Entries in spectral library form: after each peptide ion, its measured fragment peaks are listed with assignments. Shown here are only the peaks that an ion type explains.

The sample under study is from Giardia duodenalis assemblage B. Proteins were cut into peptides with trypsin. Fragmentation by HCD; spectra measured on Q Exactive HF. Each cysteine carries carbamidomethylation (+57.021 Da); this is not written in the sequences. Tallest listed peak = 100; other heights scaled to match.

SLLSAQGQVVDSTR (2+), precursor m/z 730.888
* 101.071[13%] Imm-Q
* 131.082[5%] internal-SA-CO
* 159.076[9%] internal-SA
* 173.128[58%] a2
* 175.119[24%] y1
* 183.113[6%] b2-H2O
* 200.103[6%] internal-AQ
* 201.123[100%] b2
* 287.135[4%] internal-SAQ
* 296.199[3%] b3-H2O
* 314.207[22%] b3
* 363.198[30%] y3
* 383.230[8%] b4-H2O
* 401.241[9%] b4
* 454.268[8%] b5-H2O
* 478.226[24%] y4
* 486.253[5%] y9-H2O²⁺
* 577.294[26%] y5
* 676.362[21%] y6
* 804.422[12%] y7
* 844.421[4%] y8-NH3
* 861.442[84%] y8
* 971.493[5%] y9-H2O
* 972.478[14%] y9-NH3
* 989.499[49%] y9
* 1060.537[37%] y10
* 1129.554[4%] y11-H2O
* 1147.569[59%] y11
* 1260.651[15%] y12
Assignment confidence: 99%

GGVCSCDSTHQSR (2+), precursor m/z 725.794
* 110.071[9%] Imm-H
* 133.043[83%] Imm-C(cam)
* 175.119[57%] y1
* 186.123[8%] a3
* 214.119[34%] b3
* 220.074[6%] internal-CS-CO
* 248.071[8%] internal-CS
* 260.105[8%] internal-VC
* 262.151[58%] y2
* 346.152[14%] a4
* 373.185[7%] y3-NH3
* 374.147[14%] b4
* 390.209[52%] y3
* 461.179[8%] b5
* 523.126[8%] internal-CSCD
* 527.266[44%] y4
* 539.221[11%] y9²⁺
* 610.227[10%] y10-H2O²⁺
* 610.724[11%] y10-NH3²⁺
* 619.238[48%] y10²⁺
* 628.311[20%] y5
* 668.782[17%] y11²⁺
* 697.281[7%] y12²⁺
* 715.349[61%] y6
* 716.791[10%] precursor-H2O²⁺
* 813.343[6%] y7-NH3
* 830.378[45%] y7
* 973.371[8%] y8-NH3
* 990.400[57%] y8
* 1043.354[8%] b10-H2O
* 1059.413[6%] y9-H2O
* 1061.388[8%] b10
* 1077.438[100%] y9
* 1220.428[6%] y10-NH3
* 1237.471[47%] y10
Assignment confidence: 99%

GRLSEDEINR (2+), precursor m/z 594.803
* 84.045[7%] Imm-E-H2O
* 86.097[63%] Imm-L/I
* 102.055[6%] Imm-E
* 112.087[23%] Imm-R-NH3
* 158.093[15%] y1-NH3
* 175.119[100%] y1
* 197.103[45%] b2-NH3
* 201.123[23%] internal-LS
* 214.130[20%] b2
* 272.135[18%] y2-NH3
* 289.161[10%] y2
* 310.184[7%] b3-NH3
* 402.247[27%] y3
* 531.290[66%] y4
* 543.290[11%] b5
* 557.770[7%] y9-NH3²⁺
* 566.286[9%] y9²⁺
* 585.796[38%] precursor-H2O²⁺
* 586.289[61%] precursor-NH3²⁺
* 646.322[16%] y5
* 658.314[68%] b6
* 775.360[9%] y6
* 787.357[39%] b7
* 862.388[29%] y7
* 900.443[16%] b8
* 975.478[25%] y8
* 1014.479[24%] b9
Assignment confidence: 99%

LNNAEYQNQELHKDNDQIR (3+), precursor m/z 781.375
* 175.118[79%] y1
* 211.108[44%] b2-NH3
* 228.134[93%] b2
* 325.150[25%] b3-NH3
* 342.177[52%] b3
* 416.260[43%] y3
* 645.334[38%] y5
* 755.373[62%] y12²⁺
* 760.354[45%] y6
* 819.399[33%] y13²⁺
* 888.446[56%] y7
* 892.422[22%] y14-NH3²⁺
* 900.938[100%] y14²⁺
* 956.439[24%] y15-H2O²⁺
* 965.461[89%] y15²⁺
* 1000.969[56%] y16²⁺
* 1025.504[48%] y8
* 1049.474[27%] y17-NH3²⁺
* 1057.984[57%] y17²⁺
* 1138.583[25%] y9
Assignment confidence: 99%

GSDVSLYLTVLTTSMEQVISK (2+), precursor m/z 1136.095
* 173.129[21%] internal-SL-CO
* 201.123[33%] internal-SL
* 234.145[43%] y2
* 242.077[33%] b3-H2O
* 347.225[44%] y3
* 446.297[28%] y4
* 541.257[46%] b6-H2O
* 559.268[24%] b6
* 834.438[28%] y7
* 835.416[32%] b8
* 921.470[36%] y8
* 1022.505[58%] y9
* 1123.560[100%] y10
* 1236.651[100%] y11
* 1335.707[30%] y12
* 1436.760[64%] y13
* 1549.834[57%] y14
Assignment confidence: 99%